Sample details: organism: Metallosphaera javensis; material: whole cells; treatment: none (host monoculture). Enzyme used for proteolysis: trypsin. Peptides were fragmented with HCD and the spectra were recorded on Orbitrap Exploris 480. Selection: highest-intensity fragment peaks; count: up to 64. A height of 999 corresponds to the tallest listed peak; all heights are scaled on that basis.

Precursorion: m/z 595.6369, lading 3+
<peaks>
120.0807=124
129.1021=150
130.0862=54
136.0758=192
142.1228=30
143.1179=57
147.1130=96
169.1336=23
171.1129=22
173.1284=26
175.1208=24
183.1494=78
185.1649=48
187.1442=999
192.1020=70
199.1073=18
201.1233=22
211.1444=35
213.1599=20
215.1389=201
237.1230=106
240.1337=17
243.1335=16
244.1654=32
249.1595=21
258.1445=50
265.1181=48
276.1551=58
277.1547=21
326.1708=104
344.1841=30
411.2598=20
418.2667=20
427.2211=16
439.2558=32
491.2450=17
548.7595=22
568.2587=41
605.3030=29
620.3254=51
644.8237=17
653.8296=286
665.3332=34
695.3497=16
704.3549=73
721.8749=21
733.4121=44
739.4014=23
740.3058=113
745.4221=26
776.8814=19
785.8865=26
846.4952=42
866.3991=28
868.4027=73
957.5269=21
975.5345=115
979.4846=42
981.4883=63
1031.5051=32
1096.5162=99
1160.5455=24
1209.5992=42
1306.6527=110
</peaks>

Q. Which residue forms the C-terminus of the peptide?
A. Lysine, symbol K.

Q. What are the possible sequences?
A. TLYTPLDLKGDYEEK
P(correct): 0.99

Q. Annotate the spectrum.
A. y1-H2O at 129.1021, y1-NH3 at 130.0862, imm Y at 136.0758, y1 at 147.1130, internal TP-CO at 171.1129, internal PL-CO at 183.1494, a2 at 187.1442, internal TP at 199.1073, internal PL at 211.1444, b2 at 215.1389, internal YT-CO at 237.1230, internal LY-CO at 249.1595, y2-H2O at 258.1445, internal YT at 265.1181, y2 at 276.1551, internal LY at 277.1547, internal PLD at 326.1708, internal TPLD at 427.2211, internal PLDL at 439.2558, y8 2+ at 491.2450, y9 2+ at 548.7595, y4 at 568.2587, y10 2+ at 605.3030, y11-H2O 2+ at 644.8237, y11 2+ at 653.8296, y12-H2O 2+ at 695.3497, y12 2+ at 704.3549, y6 at 740.3058, y13-H2O 2+ at 776.8814, y13 2+ at 785.8865, y7 at 868.4027, y8 at 981.4883, y9 at 1096.5162, y10 at 1209.5992, y11 at 1306.6527